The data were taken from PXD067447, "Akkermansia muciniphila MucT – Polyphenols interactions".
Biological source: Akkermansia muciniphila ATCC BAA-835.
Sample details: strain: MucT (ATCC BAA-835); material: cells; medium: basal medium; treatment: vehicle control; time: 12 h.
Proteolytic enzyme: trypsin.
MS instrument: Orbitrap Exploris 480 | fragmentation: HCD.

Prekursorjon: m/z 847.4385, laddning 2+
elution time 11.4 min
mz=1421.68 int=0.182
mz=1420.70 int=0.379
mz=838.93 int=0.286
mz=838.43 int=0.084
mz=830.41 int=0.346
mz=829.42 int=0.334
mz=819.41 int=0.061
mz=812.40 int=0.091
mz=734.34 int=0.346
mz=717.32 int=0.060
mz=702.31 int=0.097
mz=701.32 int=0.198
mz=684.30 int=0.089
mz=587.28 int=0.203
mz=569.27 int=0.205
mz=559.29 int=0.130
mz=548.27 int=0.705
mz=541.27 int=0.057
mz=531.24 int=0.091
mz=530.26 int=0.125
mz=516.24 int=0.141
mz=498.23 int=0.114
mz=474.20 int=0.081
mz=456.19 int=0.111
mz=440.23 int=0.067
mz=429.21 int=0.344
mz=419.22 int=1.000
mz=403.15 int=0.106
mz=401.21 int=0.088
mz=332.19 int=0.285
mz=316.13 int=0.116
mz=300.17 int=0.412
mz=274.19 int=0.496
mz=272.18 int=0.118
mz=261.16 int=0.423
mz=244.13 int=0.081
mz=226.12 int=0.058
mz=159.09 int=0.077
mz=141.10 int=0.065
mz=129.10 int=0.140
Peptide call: RLNEEIHGKPMDVR (60%)
Precursor neutral mass: 1692.862 Da
Matched peaks: y2 274.19; b12 1420.70; precursor-H2O(2+) 838.43; precursor-NH3(2+) 838.93